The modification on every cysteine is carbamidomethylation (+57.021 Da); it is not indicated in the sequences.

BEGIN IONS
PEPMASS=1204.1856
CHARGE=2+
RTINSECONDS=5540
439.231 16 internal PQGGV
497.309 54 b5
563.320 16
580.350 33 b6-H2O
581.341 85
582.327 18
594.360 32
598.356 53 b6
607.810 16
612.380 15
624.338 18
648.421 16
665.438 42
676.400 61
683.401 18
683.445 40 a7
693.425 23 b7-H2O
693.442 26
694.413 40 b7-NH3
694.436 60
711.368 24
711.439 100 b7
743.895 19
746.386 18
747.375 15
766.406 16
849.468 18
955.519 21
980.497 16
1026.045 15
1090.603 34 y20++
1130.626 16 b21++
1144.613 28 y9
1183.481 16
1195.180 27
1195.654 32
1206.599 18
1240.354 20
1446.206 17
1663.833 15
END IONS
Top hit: LLNGVTIPQGGVLPHIN(deam)QFLFK with an M+1 precursor (confidence 0.30); alternatively LLNGVTIPQGGVLPHINQ(deam)FLFK with an M+1 precursor (confidence 0.15); alternatively something unlisted (confidence 0.55)

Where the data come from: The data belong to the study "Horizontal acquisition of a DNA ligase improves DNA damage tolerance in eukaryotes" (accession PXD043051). The analysed material came from Adineta vaga. Recorded for this sample: material: whole animal soluble protein extract. Peptides were generated by digestion with trypsin. Acquisition instrument: timsTOF Pro.